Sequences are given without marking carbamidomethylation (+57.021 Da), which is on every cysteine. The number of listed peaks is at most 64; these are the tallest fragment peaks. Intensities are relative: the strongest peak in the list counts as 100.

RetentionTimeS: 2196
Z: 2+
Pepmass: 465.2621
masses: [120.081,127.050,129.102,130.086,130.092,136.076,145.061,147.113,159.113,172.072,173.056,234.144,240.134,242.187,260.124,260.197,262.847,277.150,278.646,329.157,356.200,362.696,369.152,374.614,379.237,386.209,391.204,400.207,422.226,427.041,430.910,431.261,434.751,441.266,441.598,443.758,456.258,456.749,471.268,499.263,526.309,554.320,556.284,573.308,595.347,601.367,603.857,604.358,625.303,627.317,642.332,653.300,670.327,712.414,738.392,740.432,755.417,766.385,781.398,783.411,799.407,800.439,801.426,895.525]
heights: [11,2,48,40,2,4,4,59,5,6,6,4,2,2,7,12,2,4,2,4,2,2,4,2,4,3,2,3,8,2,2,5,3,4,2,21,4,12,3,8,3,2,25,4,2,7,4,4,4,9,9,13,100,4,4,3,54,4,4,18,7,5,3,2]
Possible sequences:
  (carb)-ERGLGNIK [high, 85%]
Modified residues: carbamylation on the N-terminus
Formula: C38H68N14O13
Precursor mass error: +0.7 ppm
Share of listed intensity explained: 74%
Backbone bonds with an ion: 6 of 7
Protein: E3 SUMO-protein ligase RanBP2-like (LOC113492734, A0A7E5VD10)
Location: 1572-1579
Organism: Trichoplusia ni
Observed mass: 928.510 Da
Residues whose order the peaks leave open: G3-L4
Explained peaks:
- b6, 670.327
- y1, 147.113
- a7, 755.417
- y1-H2O, 129.102
- y1-NH3, 130.086
- b5, 556.284
- b7, 783.411
- b6-NH3, 653.300
- y2, 260.197
- parent-NH3++, 456.749
- a6, 642.332
- b4, 499.263
- y6, 601.367
- b1, 173.056
- int. GN, 172.072
- y4, 431.261
- b2, 329.157
- b7-NH3, 766.385
- y7++, 379.237
- b3-NH3, 369.152
- parent-H2O++, 456.258
- a1, 145.061
- a4, 471.268
- y2-H2O, 242.187
- b5++, 278.646

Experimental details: The sample was taken from Trichoplusia ni. For digestion, trypsin was used. Spectra were recorded on Orbitrap Exploris 480 using HCD fragmentation.